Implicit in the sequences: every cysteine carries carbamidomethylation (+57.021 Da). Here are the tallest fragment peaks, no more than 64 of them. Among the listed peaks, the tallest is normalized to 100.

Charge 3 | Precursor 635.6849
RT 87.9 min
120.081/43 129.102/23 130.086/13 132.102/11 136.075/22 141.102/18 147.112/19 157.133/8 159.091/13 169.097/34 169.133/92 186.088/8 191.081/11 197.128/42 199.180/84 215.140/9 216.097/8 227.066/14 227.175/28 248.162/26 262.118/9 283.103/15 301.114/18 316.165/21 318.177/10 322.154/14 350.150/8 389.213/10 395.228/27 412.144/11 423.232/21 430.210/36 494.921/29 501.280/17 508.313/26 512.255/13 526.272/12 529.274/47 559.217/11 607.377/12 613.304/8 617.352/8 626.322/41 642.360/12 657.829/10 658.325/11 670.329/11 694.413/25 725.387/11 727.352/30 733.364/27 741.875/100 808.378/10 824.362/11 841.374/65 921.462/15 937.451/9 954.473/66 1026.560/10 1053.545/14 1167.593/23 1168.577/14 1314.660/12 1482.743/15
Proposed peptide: ILPVPAFNVINGGSHAGNK (99%)
Mods: none
Monoisotopic mass: 1904.0268 Da
Cleavages seen: 13 of 18
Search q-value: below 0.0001
Measured neutral mass: 1904.033 Da
Cleavage: one end was not made by the enzyme
Peak identities: 147.11 [y1 +K] | 318.18 [y3 +GN] | 389.21 [y4 +A] | 526.27 [y5 +H] | 613.30 [y6 +S] | 670.33 [y7 +G] | 727.35 [y8 +G] | 954.47 [y10 +IN] | 1053.55 [y11 +V] | 1167.59 [y12 +N] | 1314.66 [y13 +F] | 657.83 [y13^2+] | 1482.74 [y15 +PA] | 741.88 [y15^2+] | 227.18 [b2 +IL] | 129.10 [y1-18] | 130.09 [y1-17] | 824.36 [y9-17] | 937.45 [y10-17] | 733.36 [y15-17^2+] | 199.18 [a2] | 141.10 [int. PA-28] | 169.10 [int. PA] | 169.13 [int. PV-28] | 197.13 [int. PV] | 262.12 [int. FN] | 316.17 [int. PAF] | 430.21 [int. PAFN] | 529.27 [int. PAFNV] | 642.36 [int. PAFNVI] | 120.08 [immonium F] | 658.33 [y13^2+ iso1]

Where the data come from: Sample species: Homo sapiens. The sample: material: L-PRF conditioned medium; extract: conditioned medium, 3 kDa ultrafiltration. The peptides result from digestion with trypsin. Precursors were fragmented using HCD; instrument: LTQ Orbitrap Elite.